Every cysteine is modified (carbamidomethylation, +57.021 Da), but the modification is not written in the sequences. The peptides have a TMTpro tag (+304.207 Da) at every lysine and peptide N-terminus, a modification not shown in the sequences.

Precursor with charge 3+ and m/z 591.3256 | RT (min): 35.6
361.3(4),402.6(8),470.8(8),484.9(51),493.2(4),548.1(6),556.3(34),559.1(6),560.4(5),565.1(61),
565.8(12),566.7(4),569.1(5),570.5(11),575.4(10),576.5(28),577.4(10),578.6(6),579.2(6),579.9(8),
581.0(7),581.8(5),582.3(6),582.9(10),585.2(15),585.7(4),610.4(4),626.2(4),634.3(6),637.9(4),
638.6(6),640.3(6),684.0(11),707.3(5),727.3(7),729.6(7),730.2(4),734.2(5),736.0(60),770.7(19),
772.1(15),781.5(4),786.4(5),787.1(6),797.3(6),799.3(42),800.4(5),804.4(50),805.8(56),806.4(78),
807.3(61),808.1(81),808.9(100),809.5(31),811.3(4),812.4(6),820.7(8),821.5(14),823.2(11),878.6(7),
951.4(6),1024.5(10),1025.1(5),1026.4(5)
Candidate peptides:
1) TAYTARPITSSSGR: 99%
Modifications: only the fixed ones | Formula: C69[13C]7H127N21[15N]2O25 | Monoisotopic mass: 1770.9549 Da | Share of listed intensity explained: 17% | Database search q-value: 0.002 | Protein: Tetratricopeptide repeat protein 8 (Ttc8, Q8VD72) | Location: 144-157 | Organism: Mus musculus | Precursor neutral mass: 1770.955 Da | Order not fixed by the main ion series: T1-A5, I8-T9
Annotated peaks: b6^2 at 484.9 | y5 at 493.2 | y13^2 or b10^2 at 684.0 | y7 at 707.3 | b12^2 at 770.7 | b13^2 at 799.3 | y8 at 804.4 | b5 at 812.4

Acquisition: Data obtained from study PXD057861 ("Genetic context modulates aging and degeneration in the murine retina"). Organism of origin: Mus musculus. Conditions of this sample: material: retina; mixed conditions: nine mouse strains at 4, 12 and 18 months, both sexes, plus pooled carrier channel. Digest: trypsin. Measured on Orbitrap Eclipse (CID). Expect fragment mass errors of up to 0.5 m/z.